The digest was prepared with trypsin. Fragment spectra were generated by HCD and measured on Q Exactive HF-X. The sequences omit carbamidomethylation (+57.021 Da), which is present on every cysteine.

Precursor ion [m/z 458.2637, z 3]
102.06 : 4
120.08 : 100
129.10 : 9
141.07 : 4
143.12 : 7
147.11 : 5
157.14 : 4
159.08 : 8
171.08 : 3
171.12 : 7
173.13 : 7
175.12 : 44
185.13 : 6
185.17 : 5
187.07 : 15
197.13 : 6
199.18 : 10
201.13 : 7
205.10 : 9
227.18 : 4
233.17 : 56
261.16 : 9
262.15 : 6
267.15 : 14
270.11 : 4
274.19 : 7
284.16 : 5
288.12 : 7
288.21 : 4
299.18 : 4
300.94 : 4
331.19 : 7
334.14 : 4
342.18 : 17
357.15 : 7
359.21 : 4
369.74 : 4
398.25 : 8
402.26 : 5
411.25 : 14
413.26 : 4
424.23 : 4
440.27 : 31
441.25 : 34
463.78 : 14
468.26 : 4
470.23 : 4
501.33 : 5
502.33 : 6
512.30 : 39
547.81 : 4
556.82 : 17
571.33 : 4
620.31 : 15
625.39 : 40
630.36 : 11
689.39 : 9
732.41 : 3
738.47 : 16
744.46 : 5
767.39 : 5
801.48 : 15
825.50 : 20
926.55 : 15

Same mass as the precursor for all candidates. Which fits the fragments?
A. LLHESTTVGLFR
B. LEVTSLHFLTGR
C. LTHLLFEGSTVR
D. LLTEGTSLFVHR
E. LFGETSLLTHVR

Best fit: E
Compare the matched b and y ions: 2 for A, 2 for B, 2 for C, 3 for D and 13 for E.

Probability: 0.99
Fragment assignments: Imm-E (102.06); Imm-F (120.08); internal GE-28 (159.08); internal SL-28 (173.13); y1 (175.12); internal GE (187.07); internal LL-28 (199.18); internal SL (201.13); internal FG (205.10); internal LL (227.18); a2 (233.17); b2 (261.16); internal GET-18 (270.11); y2 (274.19); internal GET (288.12); internal FGE (334.14); y6^2+ (369.74); y3 (411.25); y7^2+ (413.26); y8^2+ (463.78); y4 (512.30); y10-18^2+ (547.81); y10^2+ (556.82); y5 (625.39); y6 (738.47); y7 (825.50); y8 (926.55)